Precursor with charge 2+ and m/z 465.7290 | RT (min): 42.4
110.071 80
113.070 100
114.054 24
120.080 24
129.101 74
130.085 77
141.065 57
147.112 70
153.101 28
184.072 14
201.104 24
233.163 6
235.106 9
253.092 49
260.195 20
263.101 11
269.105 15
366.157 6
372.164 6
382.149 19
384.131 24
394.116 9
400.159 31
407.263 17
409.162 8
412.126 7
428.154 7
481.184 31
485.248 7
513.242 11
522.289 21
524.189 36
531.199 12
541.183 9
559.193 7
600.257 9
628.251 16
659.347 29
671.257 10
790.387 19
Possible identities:
1) (+43.01)-PMHDFLK [confident, 99%]
Modified residues: carbamylation on the N-terminus | Chemical formula: C42H63N11O11S | Theoretical neutral mass: 929.4429 Da | Precursor mass error: +0.6 ppm | Explained intensity: 78% | Bonds covered: 6 of 6 | Taxon: Homo sapiens | Neutral mass: 929.443 Da
Assigned peaks:
110.071: Imm-H
113.070: a1
120.080: Imm-F
129.101: y1-H2O
130.085: y1-NH3
141.065: b1
147.112: y1
235.106: internal-DF-CO
253.092: internal-HD
260.195: y2
263.101: internal-DF
269.105: internal-MH
384.131: internal-MHD
400.159: internal-HDF
407.263: y3
409.162: b3
513.242: internal-HDFL
522.289: y4
524.189: b4
531.199: internal-MHDF
659.347: y5
671.257: b5
790.387: y6

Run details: Species: Homo sapiens. Conditions of this sample: clinical group: histologically normal; time: adult; material: platelets; extract: basic reversed-phase peptide fractionation; method: basic reversed-phase fractionation, LTQ Orbitrap Velos; fraction: 13. Protease: trypsin. The technique used to fragment the peptides was HCD.